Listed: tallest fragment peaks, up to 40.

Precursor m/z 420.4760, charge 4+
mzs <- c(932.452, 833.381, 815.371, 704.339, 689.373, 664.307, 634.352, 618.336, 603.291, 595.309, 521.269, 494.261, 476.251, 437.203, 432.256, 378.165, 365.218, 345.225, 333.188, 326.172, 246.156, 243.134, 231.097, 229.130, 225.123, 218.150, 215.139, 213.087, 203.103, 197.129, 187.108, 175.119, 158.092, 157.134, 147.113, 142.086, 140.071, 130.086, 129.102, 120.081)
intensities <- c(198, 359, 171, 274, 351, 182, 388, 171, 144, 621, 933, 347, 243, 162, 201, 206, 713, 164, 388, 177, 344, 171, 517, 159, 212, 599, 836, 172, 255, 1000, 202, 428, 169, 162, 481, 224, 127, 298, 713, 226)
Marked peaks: 175.119 -> y1 +R, 246.156 -> y2 +A, 333.188 -> y3 +S, 521.269 -> y5 +TS, 634.352 -> y6 +L, 243.134 -> b2 +IE, 158.092 -> y1-NH3, 229.130 -> y2-NH3, 225.123 -> b2-H2O, 326.172 -> b3-H2O, 215.139 -> a2, 603.291 -> int MREK(cm)
Potential peptides:
* IETMREK(cm)VLTSSAR | 35%
* another sequence or form | 65%
Measured neutral mass: 1677.875 Da

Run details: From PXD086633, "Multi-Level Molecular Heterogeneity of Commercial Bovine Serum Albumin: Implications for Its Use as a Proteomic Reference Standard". The origin of the sample is Bos taurus. Proteolysis: trypsin. The instrument was Q Exactive, and the fragmentation method was HCD.